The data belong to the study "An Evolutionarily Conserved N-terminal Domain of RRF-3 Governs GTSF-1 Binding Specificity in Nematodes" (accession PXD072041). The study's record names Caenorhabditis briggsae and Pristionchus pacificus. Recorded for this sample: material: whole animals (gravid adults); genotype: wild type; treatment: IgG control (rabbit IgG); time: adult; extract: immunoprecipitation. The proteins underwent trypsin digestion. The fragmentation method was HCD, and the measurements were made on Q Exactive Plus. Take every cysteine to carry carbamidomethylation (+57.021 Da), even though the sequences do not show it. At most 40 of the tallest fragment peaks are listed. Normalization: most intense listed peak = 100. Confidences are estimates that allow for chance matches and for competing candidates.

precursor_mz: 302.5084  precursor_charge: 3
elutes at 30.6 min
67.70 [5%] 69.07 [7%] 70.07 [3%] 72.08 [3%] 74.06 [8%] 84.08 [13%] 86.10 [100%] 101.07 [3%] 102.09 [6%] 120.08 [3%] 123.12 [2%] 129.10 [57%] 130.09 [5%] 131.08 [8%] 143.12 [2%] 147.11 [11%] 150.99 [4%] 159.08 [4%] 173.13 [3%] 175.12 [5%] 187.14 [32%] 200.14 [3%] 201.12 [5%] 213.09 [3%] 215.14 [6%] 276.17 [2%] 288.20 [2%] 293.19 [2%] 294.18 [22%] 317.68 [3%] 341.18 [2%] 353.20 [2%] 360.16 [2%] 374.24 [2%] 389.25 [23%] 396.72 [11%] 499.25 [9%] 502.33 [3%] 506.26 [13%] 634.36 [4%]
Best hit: ISAKPDFK
Chance of being right: 99%
Alternative assignments: none in contention
Monoisotopic mass: 904.5018 Da; Precursor error: +1.7 ppm; Matched intensity: 71%; Bond coverage: 6 of 7; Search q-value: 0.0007
Peak assignments:
147.11,y1
74.06,y1^2+
294.18,y2
506.26,y4
634.36,y5
317.68,y5^2+
353.20,y6^2+
396.72,y7^2+
201.12,b2
129.10,y1-H2O
130.09,y1-NH3
276.17,y2-H2O
173.13,a2
131.08,int. SA-CO
159.08,int. SA
200.14,int. AK
213.09,int. PD
341.18,int. KPD
360.16,int. PDF
70.07,imm(P)
84.08,imm(K-NH3)
86.10,imm(L/I)
120.08,imm(F)